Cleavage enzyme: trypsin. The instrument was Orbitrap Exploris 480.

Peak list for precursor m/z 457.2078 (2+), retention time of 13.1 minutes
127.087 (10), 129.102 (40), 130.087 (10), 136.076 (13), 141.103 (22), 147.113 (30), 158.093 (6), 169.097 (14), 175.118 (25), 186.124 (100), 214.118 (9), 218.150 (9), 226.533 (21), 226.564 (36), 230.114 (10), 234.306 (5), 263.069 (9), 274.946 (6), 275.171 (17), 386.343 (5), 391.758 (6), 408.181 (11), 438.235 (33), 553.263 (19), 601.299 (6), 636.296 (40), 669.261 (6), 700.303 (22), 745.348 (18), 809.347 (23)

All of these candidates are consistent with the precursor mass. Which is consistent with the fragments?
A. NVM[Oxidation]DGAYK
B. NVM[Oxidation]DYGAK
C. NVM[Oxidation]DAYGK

The answer is B.

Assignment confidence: 0.99
Peaks accounted for:
147.113	y1
218.150	y2
275.171	y3
438.235	y4
553.263	y5
700.303	y6
214.118	b2
129.102	y1-H2O
130.087	y1-NH3
636.296	y6-CH4SO
186.124	a2
263.069	internal-M[Oxidation]D
136.076	immonium Y